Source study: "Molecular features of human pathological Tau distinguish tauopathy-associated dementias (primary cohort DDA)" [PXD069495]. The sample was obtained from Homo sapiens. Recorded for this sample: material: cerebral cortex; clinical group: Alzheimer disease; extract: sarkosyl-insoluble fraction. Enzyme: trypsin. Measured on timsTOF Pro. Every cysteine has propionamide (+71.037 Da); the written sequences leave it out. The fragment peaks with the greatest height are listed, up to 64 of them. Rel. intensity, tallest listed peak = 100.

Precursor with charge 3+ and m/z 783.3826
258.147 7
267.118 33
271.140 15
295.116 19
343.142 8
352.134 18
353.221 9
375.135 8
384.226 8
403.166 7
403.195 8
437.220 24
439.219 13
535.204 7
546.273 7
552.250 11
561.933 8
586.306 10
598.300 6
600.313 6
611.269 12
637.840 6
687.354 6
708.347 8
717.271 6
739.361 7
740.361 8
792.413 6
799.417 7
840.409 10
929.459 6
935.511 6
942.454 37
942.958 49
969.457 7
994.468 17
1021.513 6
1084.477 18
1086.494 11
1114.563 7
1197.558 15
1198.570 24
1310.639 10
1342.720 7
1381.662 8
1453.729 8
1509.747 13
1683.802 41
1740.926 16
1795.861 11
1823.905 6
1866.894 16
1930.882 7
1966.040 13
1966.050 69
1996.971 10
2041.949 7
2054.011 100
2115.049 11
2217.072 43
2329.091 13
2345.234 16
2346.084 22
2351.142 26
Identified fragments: 439.22 -> y3 | 611.27 -> y5 | 739.36 -> y6 | 840.41 -> y7 | 969.46 -> y8 | 1084.48 -> y9 | 1197.56 -> y10 | 1310.64 -> y11 | 1381.66 -> y12 | 1509.75 -> y13 | 1683.80 -> y14 | 942.45 -> y16++ | 1996.97 -> y17 | 2054.01 -> y18 | 2217.07 -> y19 | 295.12 -> b2 | 352.13 -> b3 | 552.25 -> b5 | 258.15 -> y2-H2O | 1866.89 -> y16-NH3 | 267.12 -> a2 | 942.96 -> y16++ isotope
Possible peptides:
* MYGISLCQAILDETKGDYEK	0.99
Monoisotopic mass: 2347.1076 Da
Mass error: +7.8 ppm
Explained intensity: 51%
Protein: Annexin A1 (ANXA1, P04083)
Protein positions: 318-337
Taxon: Homo sapiens